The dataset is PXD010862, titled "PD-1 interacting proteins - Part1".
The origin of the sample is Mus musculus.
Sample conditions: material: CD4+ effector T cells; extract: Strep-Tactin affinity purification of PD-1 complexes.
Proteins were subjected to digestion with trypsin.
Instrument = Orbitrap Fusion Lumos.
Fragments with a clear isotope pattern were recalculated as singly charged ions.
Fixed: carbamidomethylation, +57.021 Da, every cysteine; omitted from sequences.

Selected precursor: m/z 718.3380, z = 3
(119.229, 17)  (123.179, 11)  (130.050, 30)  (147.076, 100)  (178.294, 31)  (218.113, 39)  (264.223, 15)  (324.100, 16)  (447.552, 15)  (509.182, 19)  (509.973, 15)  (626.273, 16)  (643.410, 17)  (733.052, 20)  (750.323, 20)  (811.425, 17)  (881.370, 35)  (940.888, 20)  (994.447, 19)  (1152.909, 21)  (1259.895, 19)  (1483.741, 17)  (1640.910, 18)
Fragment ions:
- 147.076: y1
- 218.113: y2
- 324.100: b2
- 509.182: b4
- 750.323: b6
- 881.370: b7
- 994.447: b8
- 130.050: y1-NH3
Match: YCGQLQMIQEQISNLEAQ [90%]
Modifications: only the fixed ones; Chemical formula: C90H145N25O32S2; Calculated monoisotopic mass: 2151.9929 Da; Precursor error: -0.3 ppm; Matched intensity: 51%; Protein: Keratin, type I cytoskeletal 9 (KRT9, P35527); Species: Homo sapiens; Measured neutral mass: 2151.992 Da; Residues the ladder does not order: Y1-C2, G3-Q4, L5-Q6, Q9-E16